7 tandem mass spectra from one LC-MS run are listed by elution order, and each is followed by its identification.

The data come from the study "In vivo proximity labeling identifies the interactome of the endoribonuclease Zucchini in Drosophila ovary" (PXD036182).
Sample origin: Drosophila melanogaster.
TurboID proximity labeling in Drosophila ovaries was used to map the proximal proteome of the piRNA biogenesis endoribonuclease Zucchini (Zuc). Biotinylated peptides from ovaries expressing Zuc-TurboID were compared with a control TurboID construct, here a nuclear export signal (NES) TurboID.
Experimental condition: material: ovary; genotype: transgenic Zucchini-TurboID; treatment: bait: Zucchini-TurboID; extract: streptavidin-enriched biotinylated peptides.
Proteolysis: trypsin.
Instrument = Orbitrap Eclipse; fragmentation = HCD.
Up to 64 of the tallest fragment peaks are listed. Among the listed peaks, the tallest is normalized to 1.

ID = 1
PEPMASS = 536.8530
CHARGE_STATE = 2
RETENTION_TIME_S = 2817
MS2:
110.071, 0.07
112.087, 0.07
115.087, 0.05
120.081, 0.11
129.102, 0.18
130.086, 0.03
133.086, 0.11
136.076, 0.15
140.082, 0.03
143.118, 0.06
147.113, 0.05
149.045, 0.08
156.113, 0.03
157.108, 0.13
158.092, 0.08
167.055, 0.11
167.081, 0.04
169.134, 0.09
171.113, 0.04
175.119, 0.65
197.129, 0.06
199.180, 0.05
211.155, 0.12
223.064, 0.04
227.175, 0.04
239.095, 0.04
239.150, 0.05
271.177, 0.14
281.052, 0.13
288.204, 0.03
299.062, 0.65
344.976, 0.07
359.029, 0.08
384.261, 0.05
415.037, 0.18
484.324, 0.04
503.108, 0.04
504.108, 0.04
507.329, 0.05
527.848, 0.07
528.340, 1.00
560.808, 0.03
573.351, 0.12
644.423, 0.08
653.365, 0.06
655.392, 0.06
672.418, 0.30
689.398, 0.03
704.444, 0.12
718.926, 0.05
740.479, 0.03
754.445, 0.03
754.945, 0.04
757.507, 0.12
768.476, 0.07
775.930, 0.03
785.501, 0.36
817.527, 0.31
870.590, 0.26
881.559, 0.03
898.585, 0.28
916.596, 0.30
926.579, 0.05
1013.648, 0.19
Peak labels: 175.119 -> y1 +R; 288.204 -> y2 +L; 704.444 -> y6; 817.527 -> y7 +L; 916.596 -> y8 +V; 573.351 -> b5; 672.418 -> b6 +V; 785.501 -> b7 +L; 898.585 -> b8 +L; 157.108 -> y1-H2O; 158.092 -> y1-NH3; 271.177 -> y2-NH3; 384.261 -> y3-NH3; 239.150 -> b2-NH3; 655.392 -> b6-NH3; 768.476 -> b7-NH3; 881.559 -> b8-NH3; 644.423 -> a6; 757.507 -> a7; 870.590 -> a8; 527.848 -> precursor-H2O²⁺; 528.340 -> precursor-NH3²⁺; 143.118 -> int LG-CO; 171.113 -> int LG; 199.180 -> int LL-CO; 227.175 -> int LL; 112.087 -> imm R-NH3; 120.081 -> imm F
Peptide candidates:
- RVLGFVLLR, very high

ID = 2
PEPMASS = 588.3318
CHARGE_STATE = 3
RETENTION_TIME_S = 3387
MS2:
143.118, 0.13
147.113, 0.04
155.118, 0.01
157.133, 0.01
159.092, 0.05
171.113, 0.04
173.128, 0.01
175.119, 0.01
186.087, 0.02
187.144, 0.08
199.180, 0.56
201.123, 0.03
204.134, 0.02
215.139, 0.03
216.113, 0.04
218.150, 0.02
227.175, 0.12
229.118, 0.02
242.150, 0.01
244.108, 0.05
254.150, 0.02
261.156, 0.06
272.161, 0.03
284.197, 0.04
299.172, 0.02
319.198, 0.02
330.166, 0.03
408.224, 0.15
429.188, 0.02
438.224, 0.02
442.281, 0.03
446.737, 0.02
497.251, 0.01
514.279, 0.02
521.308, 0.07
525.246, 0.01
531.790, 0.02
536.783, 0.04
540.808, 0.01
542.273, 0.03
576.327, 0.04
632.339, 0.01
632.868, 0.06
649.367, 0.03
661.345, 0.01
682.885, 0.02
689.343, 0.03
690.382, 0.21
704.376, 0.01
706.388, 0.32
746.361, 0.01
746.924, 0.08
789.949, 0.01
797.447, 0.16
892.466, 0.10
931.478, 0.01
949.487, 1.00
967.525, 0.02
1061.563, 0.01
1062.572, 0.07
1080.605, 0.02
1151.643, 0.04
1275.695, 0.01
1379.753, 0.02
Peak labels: 147.113 -> y1 +K; 218.150 -> y2 +A; 319.198 -> y3 +T; 576.327 -> y5 +KE; 1080.605 -> y9; 540.808 -> y9²⁺; 201.123 -> y2-NH3; 216.113 -> y4-NH3²⁺; 649.367 -> b11-H2O²⁺
Peptide candidates:
- QVNDILRKYGKETAK, high

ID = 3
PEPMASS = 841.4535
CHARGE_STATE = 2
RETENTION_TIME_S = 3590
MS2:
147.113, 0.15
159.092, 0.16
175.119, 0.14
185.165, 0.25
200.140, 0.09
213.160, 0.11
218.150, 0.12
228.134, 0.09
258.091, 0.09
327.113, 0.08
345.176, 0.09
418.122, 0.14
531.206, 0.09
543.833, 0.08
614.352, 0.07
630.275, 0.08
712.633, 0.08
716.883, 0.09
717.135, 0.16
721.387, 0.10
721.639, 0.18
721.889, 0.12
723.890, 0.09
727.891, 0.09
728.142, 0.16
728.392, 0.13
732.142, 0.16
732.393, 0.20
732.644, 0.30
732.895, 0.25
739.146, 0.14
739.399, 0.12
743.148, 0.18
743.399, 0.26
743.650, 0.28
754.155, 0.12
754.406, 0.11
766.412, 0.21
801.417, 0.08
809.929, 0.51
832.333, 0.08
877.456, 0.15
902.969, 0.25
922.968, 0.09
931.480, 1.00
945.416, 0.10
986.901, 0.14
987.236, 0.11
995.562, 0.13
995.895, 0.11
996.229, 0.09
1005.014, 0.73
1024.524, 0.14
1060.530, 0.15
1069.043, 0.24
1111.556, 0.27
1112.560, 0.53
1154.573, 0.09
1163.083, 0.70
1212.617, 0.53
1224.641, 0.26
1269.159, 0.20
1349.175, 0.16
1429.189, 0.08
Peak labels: 175.119 -> y1 +R; 877.456 -> y8; 1024.524 -> y9 +F; 1111.556 -> y10 +S; 1224.641 -> y11 +L; 345.176 -> b4; 732.393 -> y14-H2O²⁺; 732.895 -> y14-H2O²⁺ iso1
Peptide candidates:
- LSSGILSFSIVNASMR, high

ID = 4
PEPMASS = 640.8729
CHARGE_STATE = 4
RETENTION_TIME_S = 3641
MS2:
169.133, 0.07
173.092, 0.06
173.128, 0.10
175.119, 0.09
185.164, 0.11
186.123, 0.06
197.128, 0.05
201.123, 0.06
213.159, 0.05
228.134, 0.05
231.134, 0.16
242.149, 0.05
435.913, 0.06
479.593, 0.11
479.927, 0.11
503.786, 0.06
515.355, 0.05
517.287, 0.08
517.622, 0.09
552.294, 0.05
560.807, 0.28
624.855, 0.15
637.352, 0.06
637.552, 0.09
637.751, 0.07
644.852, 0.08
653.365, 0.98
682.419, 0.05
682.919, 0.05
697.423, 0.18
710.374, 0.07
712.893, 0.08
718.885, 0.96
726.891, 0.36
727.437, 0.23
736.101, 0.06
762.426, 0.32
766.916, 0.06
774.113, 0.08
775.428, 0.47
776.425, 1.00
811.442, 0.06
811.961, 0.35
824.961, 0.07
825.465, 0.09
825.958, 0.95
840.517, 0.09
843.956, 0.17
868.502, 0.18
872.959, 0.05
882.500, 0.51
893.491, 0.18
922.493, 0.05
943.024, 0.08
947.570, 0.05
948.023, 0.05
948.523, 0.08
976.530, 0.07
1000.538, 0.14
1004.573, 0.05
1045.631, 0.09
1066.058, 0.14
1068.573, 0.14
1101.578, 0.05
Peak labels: 515.355 -> y5; 727.437 -> y7 +PD; 840.517 -> y8 +L; 947.570 -> y17²⁺; 1045.631 -> y19²⁺ +PV; 697.423 -> y19³⁺; 242.149 -> b3 +AGL
Peptide candidates:
- AGLNDPVLIRLDVESKLPDALALK, high

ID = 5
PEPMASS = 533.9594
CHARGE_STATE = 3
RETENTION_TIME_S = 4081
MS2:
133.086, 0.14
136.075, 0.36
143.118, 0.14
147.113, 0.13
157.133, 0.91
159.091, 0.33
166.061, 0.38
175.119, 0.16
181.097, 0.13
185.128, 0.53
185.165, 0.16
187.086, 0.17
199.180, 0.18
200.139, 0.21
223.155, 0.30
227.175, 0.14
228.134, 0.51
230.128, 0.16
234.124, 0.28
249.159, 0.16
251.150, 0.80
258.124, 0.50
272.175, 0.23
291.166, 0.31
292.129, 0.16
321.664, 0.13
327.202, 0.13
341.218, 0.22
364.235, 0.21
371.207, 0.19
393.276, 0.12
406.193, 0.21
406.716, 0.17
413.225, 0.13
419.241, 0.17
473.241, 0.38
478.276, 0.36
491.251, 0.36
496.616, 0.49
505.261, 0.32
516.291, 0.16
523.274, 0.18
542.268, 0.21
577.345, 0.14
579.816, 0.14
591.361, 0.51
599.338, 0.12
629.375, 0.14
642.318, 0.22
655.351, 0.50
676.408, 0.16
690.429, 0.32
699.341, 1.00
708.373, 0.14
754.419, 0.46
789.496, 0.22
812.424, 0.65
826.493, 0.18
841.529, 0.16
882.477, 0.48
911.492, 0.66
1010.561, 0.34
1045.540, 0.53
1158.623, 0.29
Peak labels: 175.119 -> y1 +R; 413.225 -> y3 +HT; 542.268 -> y4 +E; 655.351 -> y5 +L; 754.419 -> y6 +V; 882.477 -> y7 +Q; 1045.540 -> y8 +Y; 523.274 -> y8²⁺; 1158.623 -> y9 +L; 579.816 -> y9²⁺; 708.373 -> y11²⁺ +AW; 185.128 -> b2 +AL; 157.133 -> a2; 341.218 -> int QVL; 371.207 -> int LAW; 136.075 -> imm Y; 159.091 -> imm W
Peptide candidates:
- ALAWLYQVLEHTR, very high

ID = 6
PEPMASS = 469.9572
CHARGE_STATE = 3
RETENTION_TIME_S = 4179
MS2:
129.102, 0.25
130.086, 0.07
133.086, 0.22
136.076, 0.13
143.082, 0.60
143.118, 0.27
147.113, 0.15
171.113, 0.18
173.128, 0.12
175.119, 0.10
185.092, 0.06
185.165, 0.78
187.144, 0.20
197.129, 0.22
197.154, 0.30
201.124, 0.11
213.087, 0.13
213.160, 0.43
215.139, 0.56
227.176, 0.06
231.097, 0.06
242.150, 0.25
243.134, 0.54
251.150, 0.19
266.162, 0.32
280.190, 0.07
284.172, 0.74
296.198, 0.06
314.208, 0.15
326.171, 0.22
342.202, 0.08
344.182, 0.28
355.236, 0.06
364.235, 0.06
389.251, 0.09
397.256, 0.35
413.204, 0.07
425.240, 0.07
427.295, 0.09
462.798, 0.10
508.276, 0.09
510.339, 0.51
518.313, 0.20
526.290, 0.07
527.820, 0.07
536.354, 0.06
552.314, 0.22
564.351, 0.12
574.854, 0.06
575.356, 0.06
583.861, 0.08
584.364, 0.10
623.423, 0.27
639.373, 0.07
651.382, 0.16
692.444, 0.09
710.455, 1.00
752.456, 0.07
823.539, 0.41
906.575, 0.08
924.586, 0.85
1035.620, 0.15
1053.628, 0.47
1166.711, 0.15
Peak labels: 147.113 -> y1 +K; 284.172 -> y2 +H; 397.256 -> y3 +L; 510.339 -> y4 +L; 623.423 -> y5 +I; 710.455 -> y6 +S; 823.539 -> y7 +L; 924.586 -> y8 +T; 462.798 -> y8²⁺; 1053.628 -> y9 +E; 1166.711 -> y10 +L; 583.861 -> y10²⁺; 143.082 -> b2 +AA; 242.150 -> b3 +V; 355.236 -> b4 +L; 129.102 -> y1-H2O; 130.086 -> y1-NH3; 266.162 -> y2-H2O; 692.444 -> y6-H2O; 906.575 -> y8-H2O; 1035.620 -> y9-H2O; 518.313 -> y9-H2O²⁺; 574.854 -> y10-H2O²⁺; 143.118 -> int AV-CO; 171.113 -> int AV; 173.128 -> int LS-CO; 185.165 -> int VL-CO; 187.144 -> int TL-CO; 197.129 -> int TL-H2O; 201.124 -> int LS; 213.087 -> int ET-H2O; 213.160 -> int VL; 215.139 -> int TL; 227.176 -> int IL; 231.097 -> int ET; 243.134 -> int LE; 251.150 -> int LH; 296.198 -> int LSI-H2O; 314.208 -> int LSI; 326.171 -> int LET-H2O; 342.202 -> int VLE; 344.182 -> int LET; 364.235 -> int LLH; 427.295 -> int LSIL; 575.356 -> y10-H2O²⁺ iso1; 584.364 -> y10²⁺ iso1
Peptide candidates:
- AAVLETLSILLHK, very high

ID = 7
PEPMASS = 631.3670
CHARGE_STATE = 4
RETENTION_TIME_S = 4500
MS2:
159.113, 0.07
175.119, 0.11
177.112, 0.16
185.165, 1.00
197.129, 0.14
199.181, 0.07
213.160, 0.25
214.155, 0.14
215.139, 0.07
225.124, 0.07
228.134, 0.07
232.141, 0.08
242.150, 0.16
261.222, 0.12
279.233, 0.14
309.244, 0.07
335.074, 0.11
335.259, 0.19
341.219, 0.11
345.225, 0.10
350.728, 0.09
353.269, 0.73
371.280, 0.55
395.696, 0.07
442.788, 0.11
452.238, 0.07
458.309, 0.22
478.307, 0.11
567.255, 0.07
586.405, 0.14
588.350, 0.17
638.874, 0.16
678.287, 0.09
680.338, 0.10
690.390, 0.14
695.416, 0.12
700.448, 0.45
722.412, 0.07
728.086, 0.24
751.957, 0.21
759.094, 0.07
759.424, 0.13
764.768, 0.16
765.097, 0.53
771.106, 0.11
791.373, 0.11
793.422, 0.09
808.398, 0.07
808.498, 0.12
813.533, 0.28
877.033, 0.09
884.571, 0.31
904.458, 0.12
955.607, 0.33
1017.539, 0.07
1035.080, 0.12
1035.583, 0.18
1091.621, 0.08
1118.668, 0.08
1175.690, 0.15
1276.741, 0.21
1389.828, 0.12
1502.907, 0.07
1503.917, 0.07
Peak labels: 175.119 -> y1 +R; 232.141 -> y2 +G; 345.225 -> y3 +L; 458.309 -> y4 +L; 586.405 -> y5 +K; 700.448 -> y6 +N; 350.728 -> y6²⁺; 813.533 -> y7 +L; 884.571 -> y8 +A; 442.788 -> y8²⁺; 955.607 -> y9 +A; 478.307 -> y9²⁺; 1118.668 -> y10 +Y; 1175.690 -> y11 +G; 588.350 -> y11²⁺; 1276.741 -> y12 +T; 638.874 -> y12²⁺; 1389.828 -> y13 +L; 695.416 -> y13²⁺; 1502.907 -> y14 +I; 751.957 -> y14²⁺; 808.498 -> y15²⁺ +I; 877.033 -> y16²⁺ +H; 1035.080 -> y19²⁺ +DNS; 690.390 -> y19³⁺; 1091.621 -> y20²⁺ +I; 728.086 -> y20³⁺; 213.160 -> b2 +VI; 341.219 -> b3 +Q; 185.165 -> a2; 197.129 -> int LT-H2O; 214.155 -> int IQ-CO; 215.139 -> int LT; 228.134 -> int LN; 242.150 -> int IQ; 1035.583 -> y19²⁺ iso1; 1503.917 -> y14 iso1
Peptide candidates:
- VIQIDNSHIILTGYAALNKLLGR, very high